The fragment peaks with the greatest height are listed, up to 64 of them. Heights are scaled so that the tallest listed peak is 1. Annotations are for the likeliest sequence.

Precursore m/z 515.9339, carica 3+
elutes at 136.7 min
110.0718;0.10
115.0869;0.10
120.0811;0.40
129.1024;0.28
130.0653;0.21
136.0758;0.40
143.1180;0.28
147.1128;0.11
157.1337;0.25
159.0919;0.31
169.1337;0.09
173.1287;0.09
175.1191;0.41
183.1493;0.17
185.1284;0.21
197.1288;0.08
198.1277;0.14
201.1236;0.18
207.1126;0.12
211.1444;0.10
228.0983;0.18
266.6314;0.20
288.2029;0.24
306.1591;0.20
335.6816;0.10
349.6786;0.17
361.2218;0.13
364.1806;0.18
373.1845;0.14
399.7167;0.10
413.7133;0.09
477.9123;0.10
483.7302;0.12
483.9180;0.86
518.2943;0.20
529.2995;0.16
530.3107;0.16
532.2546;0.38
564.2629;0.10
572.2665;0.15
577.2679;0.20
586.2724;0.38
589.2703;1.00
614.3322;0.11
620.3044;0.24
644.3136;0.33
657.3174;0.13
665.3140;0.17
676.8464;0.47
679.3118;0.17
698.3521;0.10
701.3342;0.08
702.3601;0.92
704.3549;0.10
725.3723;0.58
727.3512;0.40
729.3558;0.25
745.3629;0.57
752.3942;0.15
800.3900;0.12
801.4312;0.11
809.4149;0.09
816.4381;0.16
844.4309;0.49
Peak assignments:
175.12: y1 +R
306.16: y2 +M
532.25: y4 +PE
266.63: y4(2+)
589.27: y5 +G
702.36: y6 +L
801.43: y7 +V
644.31: b6
745.36: b7 +T
373.18: b7(2+)
844.43: b8 +V
727.35: b7-H2O
364.18: b7-H2O(2+)
413.71: b8-H2O(2+)
816.44: a8
120.08: immonium F
Peptide call: RFPGADTVLGPEMR, confident
Modifications: none
Theoretical neutral mass: 1544.7769 Da
Error: +1.9 ppm
Backbone bonds with an ion: 7 of 13
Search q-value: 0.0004
Observed mass: 1544.780 Da
Stretches of unproven order: R1-D6, P11-E12

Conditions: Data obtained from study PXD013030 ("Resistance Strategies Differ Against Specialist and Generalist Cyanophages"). The sample: organism: Synechococcus; treatment: cyanophage infection. Digestion of the proteins employed trypsin. Fragmentation by HCD; spectra measured on Q Exactive.